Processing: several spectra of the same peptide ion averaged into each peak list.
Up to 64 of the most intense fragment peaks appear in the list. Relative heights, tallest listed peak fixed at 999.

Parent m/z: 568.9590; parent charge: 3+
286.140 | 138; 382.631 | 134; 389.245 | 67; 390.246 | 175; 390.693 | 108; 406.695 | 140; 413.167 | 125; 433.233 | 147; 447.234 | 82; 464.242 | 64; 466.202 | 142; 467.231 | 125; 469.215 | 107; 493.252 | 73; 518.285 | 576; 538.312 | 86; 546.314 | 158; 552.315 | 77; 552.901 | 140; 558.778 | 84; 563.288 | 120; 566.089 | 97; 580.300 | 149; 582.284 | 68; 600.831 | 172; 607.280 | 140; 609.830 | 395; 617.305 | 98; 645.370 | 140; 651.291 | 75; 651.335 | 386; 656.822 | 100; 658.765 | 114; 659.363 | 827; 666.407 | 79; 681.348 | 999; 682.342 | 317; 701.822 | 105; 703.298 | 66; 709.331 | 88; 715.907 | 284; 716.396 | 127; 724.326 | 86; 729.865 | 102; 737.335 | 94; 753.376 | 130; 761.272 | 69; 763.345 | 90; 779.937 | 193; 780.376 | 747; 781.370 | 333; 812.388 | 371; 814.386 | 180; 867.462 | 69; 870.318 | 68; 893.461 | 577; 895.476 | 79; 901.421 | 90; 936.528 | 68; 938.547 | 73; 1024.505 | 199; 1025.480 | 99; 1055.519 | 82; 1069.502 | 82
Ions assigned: 389.245 y3 +TIR, 518.285 y4 +E, 681.348 y5 +Y, 812.388 y6 +M, 406.695 y6++, 580.300 b5, 651.335 b6 +A, 780.376 b7 +E, 390.693 b7++, 893.461 b8 +L, 447.234 b8++, 1024.505 b9 +M, 709.331 b12++ +YET, 552.315 a5, 682.342 y5 isotope, 781.370 b7 isotope
Best match: TVHELAELMYETIR (confidence 0.99)
Molecular formula: C75H121N19O24S | Monoisotopic mass: 1703.8553 Da | Residues whose order the peaks leave open: T1-L5, I13-R14

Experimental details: The origin of the sample is Zea mays. MS/MS fragmentation: CID.